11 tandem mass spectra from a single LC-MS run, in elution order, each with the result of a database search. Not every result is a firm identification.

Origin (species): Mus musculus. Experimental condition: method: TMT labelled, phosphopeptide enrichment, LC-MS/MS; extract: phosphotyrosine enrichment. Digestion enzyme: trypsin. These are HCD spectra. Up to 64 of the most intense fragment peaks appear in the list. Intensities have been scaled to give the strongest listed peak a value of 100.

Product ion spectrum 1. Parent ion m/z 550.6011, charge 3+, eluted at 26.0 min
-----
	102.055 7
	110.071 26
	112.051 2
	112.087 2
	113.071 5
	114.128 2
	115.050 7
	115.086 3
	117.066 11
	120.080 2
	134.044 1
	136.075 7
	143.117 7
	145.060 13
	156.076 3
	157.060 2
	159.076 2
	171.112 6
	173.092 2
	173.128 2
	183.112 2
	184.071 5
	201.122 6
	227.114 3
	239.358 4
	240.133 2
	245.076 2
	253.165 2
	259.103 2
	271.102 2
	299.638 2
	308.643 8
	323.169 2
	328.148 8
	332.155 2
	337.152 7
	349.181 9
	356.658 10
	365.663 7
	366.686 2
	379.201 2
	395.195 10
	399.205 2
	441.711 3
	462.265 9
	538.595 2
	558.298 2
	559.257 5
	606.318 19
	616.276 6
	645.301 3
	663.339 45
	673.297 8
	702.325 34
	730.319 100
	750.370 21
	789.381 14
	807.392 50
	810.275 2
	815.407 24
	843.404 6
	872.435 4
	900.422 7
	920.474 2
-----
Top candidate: no peptide assigned

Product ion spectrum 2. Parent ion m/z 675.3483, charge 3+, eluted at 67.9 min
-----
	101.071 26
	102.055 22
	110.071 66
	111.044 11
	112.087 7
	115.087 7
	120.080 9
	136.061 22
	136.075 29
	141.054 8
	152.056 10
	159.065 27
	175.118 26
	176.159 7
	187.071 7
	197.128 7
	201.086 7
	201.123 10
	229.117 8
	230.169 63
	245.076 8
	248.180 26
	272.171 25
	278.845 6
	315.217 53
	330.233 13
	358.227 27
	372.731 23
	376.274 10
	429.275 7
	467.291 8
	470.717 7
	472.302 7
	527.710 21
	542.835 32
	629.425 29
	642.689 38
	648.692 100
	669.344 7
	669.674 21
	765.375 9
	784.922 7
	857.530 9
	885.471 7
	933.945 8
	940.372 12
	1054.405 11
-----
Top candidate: (tmt)-QHSY(ph)DNILDK(tmt)PR
Probability: 0.95
Precursor error: -3.1 ppm; Protein match: Glutamate receptor ionotropic, NMDA 2A (Grin2a, P35436); Residues: 1289-1300; Order not fixed by the main ion series: S3-D5
Identified fragments: 175.12 y1 | 272.17 y2 | 629.43 y3 | 315.22 y3^2 | 372.73 y4^2 | 857.53 y5 | 429.28 y5^2 | 542.84 y7^2 | 765.38 y10^2 | 358.23 b1 | 940.37 b5 | 1054.41 b6 | 527.71 b6^2 | 330.23 a1 | 467.29 a2 | 642.69 precursor-98^3 | 669.34 precursor-18^3 | 669.67 precursor-17^3 | 201.12 internal-LD-28 | 229.12 internal-LD | 101.07 immonium Q | 110.07 immonium H | 112.09 immonium R-17 | 136.08 immonium Y | 230.17 intact tag

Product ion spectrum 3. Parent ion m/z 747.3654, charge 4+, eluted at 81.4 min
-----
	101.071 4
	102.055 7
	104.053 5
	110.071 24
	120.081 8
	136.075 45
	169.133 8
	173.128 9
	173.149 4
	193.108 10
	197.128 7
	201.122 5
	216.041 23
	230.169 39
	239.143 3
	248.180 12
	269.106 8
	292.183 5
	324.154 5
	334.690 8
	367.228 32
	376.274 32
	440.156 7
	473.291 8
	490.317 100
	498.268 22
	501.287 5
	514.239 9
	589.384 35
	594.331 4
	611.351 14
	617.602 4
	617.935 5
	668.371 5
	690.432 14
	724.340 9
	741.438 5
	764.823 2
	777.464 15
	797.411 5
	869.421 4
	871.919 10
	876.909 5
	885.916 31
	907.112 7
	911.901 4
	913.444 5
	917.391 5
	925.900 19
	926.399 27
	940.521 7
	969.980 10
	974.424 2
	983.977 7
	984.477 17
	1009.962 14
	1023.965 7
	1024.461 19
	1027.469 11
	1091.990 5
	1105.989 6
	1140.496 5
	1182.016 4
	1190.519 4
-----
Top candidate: (tmt)-HMLGEDDY(ph)TRPPEPVYSTVNK(tmt)
Probability: 0.45
Alternatives: (tmt)-HMLGEDDYT(ph)RPPEPVYSTVNK(tmt) (0.40); (tmt)-HMLGEDDYTRPPEPVY(ph)STVNK(tmt) (0.15)
The peaks do not settle the modification site.
Protein match: Disks large homolog 2 (Dlg2, Q91XM9); Residues: 333-353
Identified fragments (top candidate): 376.27 y1 | 490.32 y2 | 589.38 y3 | 690.43 y4 | 777.46 y5 | 940.52 y6 | 367.23 b1 | 498.27 b2 | 611.35 b3 | 668.37 b4 | 334.69 b4^2 | 797.41 b5 | 1027.47 b7 | 514.24 b7^2 | 925.90 b13^2 | 617.60 b13^3 | 974.42 b14^2 | 1023.97 b15^2 | 473.29 y2-17 | 917.39 b13-17^2 | 1140.50 b17-17^2 | 1190.52 b18-18^2 | 169.13 internal-PV-28 | 173.13 internal-TV-28 | 197.13 internal-PV | 201.12 internal-TV | 324.15 internal-PPE | 102.06 immonium E | 104.05 immonium M | 110.07 immonium H | 136.08 immonium Y | 216.04 immonium Y(ph) | 230.17 intact tag | 617.94 b13^3 iso1 | 926.40 b13^2 iso1

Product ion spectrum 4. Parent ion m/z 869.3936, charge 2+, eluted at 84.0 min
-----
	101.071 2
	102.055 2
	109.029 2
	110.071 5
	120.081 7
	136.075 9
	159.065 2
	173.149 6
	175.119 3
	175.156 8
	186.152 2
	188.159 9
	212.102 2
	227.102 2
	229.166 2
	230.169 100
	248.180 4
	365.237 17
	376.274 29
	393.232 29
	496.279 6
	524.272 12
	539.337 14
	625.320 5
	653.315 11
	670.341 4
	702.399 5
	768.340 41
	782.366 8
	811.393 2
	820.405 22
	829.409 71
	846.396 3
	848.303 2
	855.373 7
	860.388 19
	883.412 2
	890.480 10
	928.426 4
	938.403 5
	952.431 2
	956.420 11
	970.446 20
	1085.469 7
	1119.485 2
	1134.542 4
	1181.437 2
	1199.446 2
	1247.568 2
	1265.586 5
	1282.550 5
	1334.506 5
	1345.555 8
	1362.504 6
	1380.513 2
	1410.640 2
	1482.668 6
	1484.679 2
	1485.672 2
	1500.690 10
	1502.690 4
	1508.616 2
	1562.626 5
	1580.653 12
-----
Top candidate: (tmt)-YMEDSTY(ph)YK(tmt)
Probability: 0.99
Precursor error: -2.8 ppm; Protein match: Focal adhesion kinase 1 (Ptk2, P34152); Residues: 570-578; Order not fixed by the main ion series: none
Identified fragments: 376.27 y1 | 539.34 y2 | 782.37 y3 | 883.41 y4 | 970.45 y5 | 1085.47 y6 | 1345.56 y8 | 393.23 b1 | 524.27 b2 | 653.32 b3 | 768.34 b4 | 855.37 b5 | 956.42 b6 | 1199.45 b7 | 1362.50 b8 | 952.43 y5-18 | 938.40 b6-18 | 1181.44 b7-18 | 365.24 a1 | 496.28 a2 | 625.32 a3 | 928.43 a6 | 820.41 precursor-98^2 | 860.39 precursor-18^2 | 102.06 immonium E | 136.08 immonium Y | 230.17 intact tag

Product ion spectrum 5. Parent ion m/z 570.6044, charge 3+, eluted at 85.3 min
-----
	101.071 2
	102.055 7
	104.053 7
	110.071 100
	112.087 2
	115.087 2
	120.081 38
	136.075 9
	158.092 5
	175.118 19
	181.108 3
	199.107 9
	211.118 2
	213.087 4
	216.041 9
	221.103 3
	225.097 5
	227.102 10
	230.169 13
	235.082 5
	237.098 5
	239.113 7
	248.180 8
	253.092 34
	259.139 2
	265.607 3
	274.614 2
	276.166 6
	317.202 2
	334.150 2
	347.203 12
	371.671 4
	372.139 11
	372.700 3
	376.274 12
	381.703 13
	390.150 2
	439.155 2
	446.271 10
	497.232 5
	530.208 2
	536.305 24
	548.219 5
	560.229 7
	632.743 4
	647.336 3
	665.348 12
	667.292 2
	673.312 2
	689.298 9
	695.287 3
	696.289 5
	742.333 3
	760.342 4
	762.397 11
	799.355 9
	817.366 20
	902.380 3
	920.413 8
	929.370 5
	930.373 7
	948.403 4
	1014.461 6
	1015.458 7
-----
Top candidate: (tmt)-SY(ph)LSGMPEC(cam)K(tmt)
Probability: 0.99
Precursor error: -3.4 ppm; Protein match: AP-2 complex subunit mu (Ap2m1, P84091); Residues: 204-213; Order not fixed by the main ion series: none
Identified fragments: 376.27 y1 | 536.31 y2 | 665.35 y3 | 762.40 y4 | 381.70 y4^2 | 317.20 b1 | 560.23 b2 | 673.31 b3 | 760.34 b4 | 817.37 b5 | 948.40 b6 | 647.34 y3-18 | 372.70 y4-18^2 | 742.33 b4-18 | 799.36 b5-18 | 920.41 a6 | 102.06 immonium E | 104.05 immonium M | 136.08 immonium Y | 216.04 immonium Y(ph) | 230.17 intact tag

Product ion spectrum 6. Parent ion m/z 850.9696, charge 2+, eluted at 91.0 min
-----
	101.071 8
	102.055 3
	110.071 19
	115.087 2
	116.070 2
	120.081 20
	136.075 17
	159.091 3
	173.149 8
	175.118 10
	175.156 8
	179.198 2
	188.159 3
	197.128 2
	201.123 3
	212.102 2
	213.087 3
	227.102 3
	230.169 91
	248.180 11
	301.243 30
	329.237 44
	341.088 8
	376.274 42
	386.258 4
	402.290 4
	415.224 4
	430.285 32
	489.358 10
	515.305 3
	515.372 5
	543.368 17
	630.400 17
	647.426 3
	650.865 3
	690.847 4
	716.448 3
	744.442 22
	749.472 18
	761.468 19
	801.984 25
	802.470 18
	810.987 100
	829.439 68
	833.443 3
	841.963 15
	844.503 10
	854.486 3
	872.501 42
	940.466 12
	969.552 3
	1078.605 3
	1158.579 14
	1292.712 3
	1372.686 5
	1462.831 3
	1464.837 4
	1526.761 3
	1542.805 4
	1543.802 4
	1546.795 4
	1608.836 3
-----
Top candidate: (tmt)-VTLSNQPY(ph)IK(tmt)
Probability: 0.99
Precursor error: -4.1 ppm; Protein match: Thy-1 membrane glycoprotein (Thy1, P01831); Residues: 79-88; Order not fixed by the main ion series: none
Identified fragments: 376.27 y1 | 489.36 y2 | 829.44 y4 | 1158.58 y7 | 329.24 b1 | 430.29 b2 | 543.37 b3 | 630.40 b4 | 744.44 b5 | 872.50 b6 | 969.55 b7 | 940.47 y5-17 | 854.49 b6-18 | 301.24 a1 | 402.29 a2 | 515.37 a3 | 716.45 a5 | 844.50 a6 | 801.98 precursor-98^2 | 841.96 precursor-18^2 | 201.12 internal-LS | 341.09 internal-PY(ph) | 101.07 immonium Q | 136.08 immonium Y | 230.17 intact tag

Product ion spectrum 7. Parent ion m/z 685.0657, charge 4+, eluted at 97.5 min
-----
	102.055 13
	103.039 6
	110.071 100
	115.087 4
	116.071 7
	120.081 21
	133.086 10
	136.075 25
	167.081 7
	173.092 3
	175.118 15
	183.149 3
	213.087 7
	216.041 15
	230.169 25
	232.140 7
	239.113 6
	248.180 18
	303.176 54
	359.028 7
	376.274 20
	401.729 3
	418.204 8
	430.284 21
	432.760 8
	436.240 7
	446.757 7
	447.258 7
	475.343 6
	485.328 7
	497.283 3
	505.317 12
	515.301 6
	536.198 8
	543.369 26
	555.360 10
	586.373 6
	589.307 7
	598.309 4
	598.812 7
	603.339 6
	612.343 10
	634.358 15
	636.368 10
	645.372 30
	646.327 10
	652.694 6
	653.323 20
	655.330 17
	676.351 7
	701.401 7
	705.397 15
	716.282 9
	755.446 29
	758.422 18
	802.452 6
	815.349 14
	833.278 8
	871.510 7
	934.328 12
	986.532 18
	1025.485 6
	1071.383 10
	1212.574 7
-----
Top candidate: (tmt)-SLLPDHTSDNPFLHTY(ph)GDDQR
Probability: 0.99
Precursor error: -1.7 ppm; Protein match: Glutamate receptor ionotropic, NMDA 2A (Grin2a, P35436); Residues: 1356-1376; Order not fixed by the main ion series: S1-L2, P4-D5, S8-D9, P11-L13, Y16-D18
Identified fragments: 175.12 y1 | 303.18 y2 | 418.20 y3 | 833.28 y6 | 934.33 y7 | 1071.38 y8 | 536.20 y8^2 | 430.28 b2 | 543.37 b3 | 755.45 b5 | 446.76 b6^2 | 497.28 b7^2 | 598.31 b9^2 | 655.33 b10^2 | 589.31 b9-18^2 | 646.33 b10-18^2 | 213.09 internal-PD | 239.11 internal-HT | 110.07 immonium H | 120.08 immonium F | 136.08 immonium Y | 216.04 immonium Y(ph) | 230.17 intact tag | 447.26 b6^2 iso1

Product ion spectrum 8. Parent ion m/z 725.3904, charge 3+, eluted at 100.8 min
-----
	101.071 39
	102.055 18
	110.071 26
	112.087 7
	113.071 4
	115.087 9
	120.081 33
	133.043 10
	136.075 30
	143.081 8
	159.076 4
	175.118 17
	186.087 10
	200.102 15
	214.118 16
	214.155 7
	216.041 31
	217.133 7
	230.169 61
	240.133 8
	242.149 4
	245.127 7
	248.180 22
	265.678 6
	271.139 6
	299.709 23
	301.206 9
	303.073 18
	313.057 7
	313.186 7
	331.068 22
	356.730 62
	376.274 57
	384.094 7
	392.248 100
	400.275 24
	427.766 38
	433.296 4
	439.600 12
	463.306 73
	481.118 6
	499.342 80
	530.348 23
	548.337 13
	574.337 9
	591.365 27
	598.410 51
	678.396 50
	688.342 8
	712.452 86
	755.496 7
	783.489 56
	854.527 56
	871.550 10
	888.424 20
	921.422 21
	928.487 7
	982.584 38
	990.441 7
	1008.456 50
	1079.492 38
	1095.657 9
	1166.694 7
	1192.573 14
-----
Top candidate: (tmt)-AVVVNAAQLASY(ph)SQSK(tmt)
Probability: 0.99
Precursor error: -2.6 ppm; Protein match: Mitochondrial 2-oxoglutarate/malate carrier protein (Slc25a11, Q9CR62); Residues: 191-206; Order not fixed by the main ion series: none
Identified fragments: 376.27 y1 | 463.31 y2 | 591.37 y3 | 678.40 y4 | 921.42 y5 | 1008.46 y6 | 1079.49 y7 | 1192.57 y8 | 301.21 b1 | 400.28 b2 | 499.34 b3 | 598.41 b4 | 712.45 b5 | 783.49 b6 | 854.53 b7 | 982.58 b8 | 1166.69 b10 | 574.34 y3-17 | 990.44 y6-18 | 755.50 a6 | 115.09 internal-AA-28 | 143.08 internal-AA | 159.08 internal-AS | 186.09 internal-NA | 200.10 internal-AQ | 214.12 internal-VN | 214.16 internal-QL-28 | 242.15 internal-QL | 271.14 internal-AAQ | 303.07 internal-SY(ph)-28 | 313.06 internal-SY(ph)-18 | 313.19 internal-VVN | 331.07 internal-SY(ph) | 101.07 immonium Q | 136.08 immonium Y | 216.04 immonium Y(ph) | 230.17 intact tag

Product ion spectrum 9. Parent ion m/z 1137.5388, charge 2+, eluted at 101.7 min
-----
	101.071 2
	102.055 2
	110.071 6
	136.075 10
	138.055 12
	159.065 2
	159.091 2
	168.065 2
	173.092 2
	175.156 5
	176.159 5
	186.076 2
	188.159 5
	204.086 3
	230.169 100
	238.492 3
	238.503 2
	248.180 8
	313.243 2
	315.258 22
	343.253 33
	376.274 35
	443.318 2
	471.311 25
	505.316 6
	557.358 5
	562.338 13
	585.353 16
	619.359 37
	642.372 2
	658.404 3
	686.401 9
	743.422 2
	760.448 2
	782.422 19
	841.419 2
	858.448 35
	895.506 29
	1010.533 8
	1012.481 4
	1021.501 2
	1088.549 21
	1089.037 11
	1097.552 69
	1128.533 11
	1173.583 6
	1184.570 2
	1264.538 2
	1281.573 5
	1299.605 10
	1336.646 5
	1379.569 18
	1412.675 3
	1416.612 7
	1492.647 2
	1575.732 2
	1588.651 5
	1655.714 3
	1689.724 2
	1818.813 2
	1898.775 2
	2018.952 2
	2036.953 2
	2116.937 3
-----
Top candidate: (tmt)-IQNTGDY(ph)YDLYGGEK(tmt)
Probability: 0.70
Alternatives: (tmt)-IQNTGDYY(ph)DLYGGEK(tmt) (0.25)
The peaks do not settle the modification site.
Protein match: Tyrosine-protein phosphatase non-receptor type 11 (Ptpn11, P35235); Residues: 56-70
Identified fragments (top candidate): 376.27 y1 | 505.32 y2 | 562.34 y3 | 619.36 y4 | 782.42 y5 | 895.51 y6 | 1010.53 y7 | 1416.61 y9 | 1689.72 y12 | 343.25 b1 | 471.31 b2 | 585.35 b3 | 686.40 b4 | 743.42 b5 | 858.45 b6 | 1264.54 b8 | 1379.57 b9 | 1492.65 b10 | 1655.71 b11 | 841.42 b6-17 | 315.26 a1 | 443.32 a2 | 557.36 a3 | 658.40 a4 | 1088.55 precursor-98^2 | 1128.53 precursor-18^2 | 101.07 immonium Q | 102.06 immonium E | 136.08 immonium Y | 230.17 intact tag

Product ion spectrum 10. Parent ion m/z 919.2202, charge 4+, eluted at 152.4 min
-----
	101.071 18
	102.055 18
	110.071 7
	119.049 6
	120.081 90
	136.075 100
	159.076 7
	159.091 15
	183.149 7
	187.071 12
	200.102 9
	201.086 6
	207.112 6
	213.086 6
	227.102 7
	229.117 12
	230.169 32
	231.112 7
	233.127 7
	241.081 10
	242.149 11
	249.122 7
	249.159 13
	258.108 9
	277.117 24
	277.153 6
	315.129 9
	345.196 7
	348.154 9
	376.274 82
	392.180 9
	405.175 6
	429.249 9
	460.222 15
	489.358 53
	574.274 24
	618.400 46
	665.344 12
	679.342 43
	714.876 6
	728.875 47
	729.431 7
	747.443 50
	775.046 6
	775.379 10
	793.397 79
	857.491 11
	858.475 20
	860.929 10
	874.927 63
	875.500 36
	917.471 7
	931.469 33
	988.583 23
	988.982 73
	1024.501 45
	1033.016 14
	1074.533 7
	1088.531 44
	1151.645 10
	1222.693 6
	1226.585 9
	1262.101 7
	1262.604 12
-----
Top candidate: (tmt)-DDSY(ph)K(tmt)PIVEYIDAQFEAYLQEELK(tmt)
Probability: 0.99
Precursor error: +1.5 ppm; Protein match: Septin-11 (Septin11, Q8C1B7); Residues: 111-134; Order not fixed by the main ion series: S3-K5, P6-I7, F15-E16
Identified fragments: 376.27 y1 | 489.36 y2 | 618.40 y3 | 747.44 y4 | 875.50 y5 | 988.58 y6 | 1151.65 y7 | 1222.69 y8 | 345.20 b1 | 460.22 b2 | 574.27 b5^2 | 679.34 b7^2 | 728.88 b8^2 | 793.40 b9^2 | 874.93 b10^2 | 931.47 b11^2 | 988.98 b12^2 | 1024.50 b13^2 | 1088.53 b14^2 | 1226.59 b16^2 | 1262.10 b17^2 | 729.43 y4-18 | 857.49 y5-18 | 858.48 y5-17 | 429.25 y5-18^2 | 159.08 internal-DA-28 | 187.07 internal-DA | 200.10 internal-AQ | 201.09 internal-EA | 229.12 internal-VE | 242.15 internal-LQ | 249.12 internal-FE-28 | 249.16 internal-YI-28 | 258.11 internal-QE | 277.12 internal-FE | 277.15 internal-YI | 315.13 internal-DAQ | 348.15 internal-FEA | 392.18 internal-VEY | 405.18 internal-QFE | 101.07 immonium Q | 102.06 immonium E | 120.08 immonium F | 136.08 immonium Y | 230.17 intact tag | 1262.60 b17^2 iso1

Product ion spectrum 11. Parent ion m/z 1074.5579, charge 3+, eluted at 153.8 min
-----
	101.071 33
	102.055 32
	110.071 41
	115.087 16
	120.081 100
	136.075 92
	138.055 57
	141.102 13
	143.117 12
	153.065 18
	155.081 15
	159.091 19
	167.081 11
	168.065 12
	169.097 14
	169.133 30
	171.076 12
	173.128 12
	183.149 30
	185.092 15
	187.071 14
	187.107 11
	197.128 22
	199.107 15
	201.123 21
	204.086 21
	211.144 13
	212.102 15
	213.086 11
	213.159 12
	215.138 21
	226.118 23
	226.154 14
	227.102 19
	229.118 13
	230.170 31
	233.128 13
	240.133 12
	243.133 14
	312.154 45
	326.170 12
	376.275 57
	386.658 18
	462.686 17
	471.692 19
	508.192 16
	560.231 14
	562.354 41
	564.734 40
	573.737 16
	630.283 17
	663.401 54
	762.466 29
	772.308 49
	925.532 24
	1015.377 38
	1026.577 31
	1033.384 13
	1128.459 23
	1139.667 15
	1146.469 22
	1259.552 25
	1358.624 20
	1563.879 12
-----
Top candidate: (tmt)-Y(ph)SPDC(cam)TIIVVSNPVDILTYVTWK(tmt)
Probability: 0.95
Precursor error: -0.6 ppm; Protein match: L-lactate dehydrogenase B chain (Ldhb, P16125); Residues: 128-150; Order not fixed by the main ion series: Y1-S2, P3-D4, C5-T6, V10-N12, P13-I16
Identified fragments: 376.28 y1 | 562.35 y2 | 663.40 y3 | 762.47 y4 | 925.53 y5 | 1026.58 y6 | 1139.67 y7 | 1563.88 y11 | 560.23 b2 | 772.31 b4 | 1033.38 b6 | 1146.47 b7 | 1259.55 b8 | 1358.62 b9 | 1015.38 b6-18 | 1128.46 b7-18 | 312.15 internal-PVD | 136.08 immonium Y | 159.09 immonium W | 230.17 intact tag